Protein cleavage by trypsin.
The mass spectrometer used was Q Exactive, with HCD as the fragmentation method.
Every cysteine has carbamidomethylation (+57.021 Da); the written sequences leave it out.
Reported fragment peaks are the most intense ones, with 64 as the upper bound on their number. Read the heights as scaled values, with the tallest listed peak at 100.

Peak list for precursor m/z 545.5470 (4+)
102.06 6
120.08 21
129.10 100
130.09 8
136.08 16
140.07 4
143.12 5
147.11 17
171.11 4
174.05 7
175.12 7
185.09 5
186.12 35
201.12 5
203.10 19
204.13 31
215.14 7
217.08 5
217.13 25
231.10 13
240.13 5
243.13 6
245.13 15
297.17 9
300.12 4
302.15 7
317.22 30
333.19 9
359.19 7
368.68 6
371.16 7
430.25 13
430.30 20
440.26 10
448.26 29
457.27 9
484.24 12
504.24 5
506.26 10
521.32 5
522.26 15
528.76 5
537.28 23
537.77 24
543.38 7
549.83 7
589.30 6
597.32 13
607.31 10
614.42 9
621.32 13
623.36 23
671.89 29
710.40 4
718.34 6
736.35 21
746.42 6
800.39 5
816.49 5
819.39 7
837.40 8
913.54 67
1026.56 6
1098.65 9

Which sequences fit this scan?
TEKYVDTPFGKPSDALILGK 0.99

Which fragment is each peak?
147.11	y1
204.13	y2
317.22	y3
430.30	y4
543.38	y5
614.42	y6
913.54	y9
457.27	y9^2
521.32	y10^2
1098.65	y11
549.83	y11^2
623.36	y12^2
671.89	y13^2
448.26	y13^3
231.10	b2
359.19	b3
522.26	b4
621.32	b5
736.35	b6
368.68	b6^2
837.40	b7
129.10	y1-H2O
130.09	y1-NH3
186.12	y2-H2O
504.24	b4-H2O
718.34	b6-H2O
819.39	b7-H2O
203.10	a2
143.12	internal-LG-CO
171.11	internal-LG
185.09	internal-PS
217.08	internal-DT
217.13	internal-PF-CO
245.13	internal-PF
300.12	internal-PSD
302.15	internal-PFG
333.19	internal-FGK
371.16	internal-PSDA
430.25	internal-PFGK
484.24	internal-PSDAL
506.26	internal-KYVD
597.32	internal-PSDALI
102.06	imm E
120.08	imm F
136.08	imm Y